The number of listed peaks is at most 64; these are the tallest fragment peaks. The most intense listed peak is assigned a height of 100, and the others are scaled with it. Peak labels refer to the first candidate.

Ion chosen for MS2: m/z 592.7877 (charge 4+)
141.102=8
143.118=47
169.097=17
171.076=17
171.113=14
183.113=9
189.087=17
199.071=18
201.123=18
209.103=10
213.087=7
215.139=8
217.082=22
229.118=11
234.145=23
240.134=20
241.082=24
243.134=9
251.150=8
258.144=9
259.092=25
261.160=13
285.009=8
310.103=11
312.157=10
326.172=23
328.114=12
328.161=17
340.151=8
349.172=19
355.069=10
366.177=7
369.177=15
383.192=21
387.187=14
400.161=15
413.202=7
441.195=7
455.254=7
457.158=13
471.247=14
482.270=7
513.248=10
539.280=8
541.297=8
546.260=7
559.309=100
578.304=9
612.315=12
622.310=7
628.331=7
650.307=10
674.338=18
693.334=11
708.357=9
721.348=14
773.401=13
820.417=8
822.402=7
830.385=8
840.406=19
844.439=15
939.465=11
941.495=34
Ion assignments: 217.08 (b2); 840.41 (y7); 199.07 (b2-18); 328.16 (y3); 189.09 (a2); 457.16 (b4-18); 328.11 (b3-18); 693.33 (y6); 939.47 (y8); 578.30 (y5); 822.40 (y7-18)
Peptide: ESEEVEKQLEEVVFDHLHAT
Match confidence: 0.90
PTMs: none; Explained intensity: 16%; Backbone bonds with an ion: 6 of 19; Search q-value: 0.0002; Source protein: mitochondrial processing peptidase (MMYC01_208510, A0A175VUV3); Stretches of unproven order: E1-S2, E3-V12, H16-L17, H18-T20

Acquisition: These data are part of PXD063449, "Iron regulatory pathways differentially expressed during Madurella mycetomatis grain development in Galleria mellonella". Organism: Madurella mycetomatis. Experimental condition: strain: MM55; material: mycelia; treatment: iron limitation; time: 7 days; medium: iron-deplete yeast nitrogen base with glucose and glutamine, pH 6.5; extract: SDS lysate, FASP tryptic digest. The enzyme used for digestion was trypsin. Fragmentation: HCD; instrument: Q Exactive.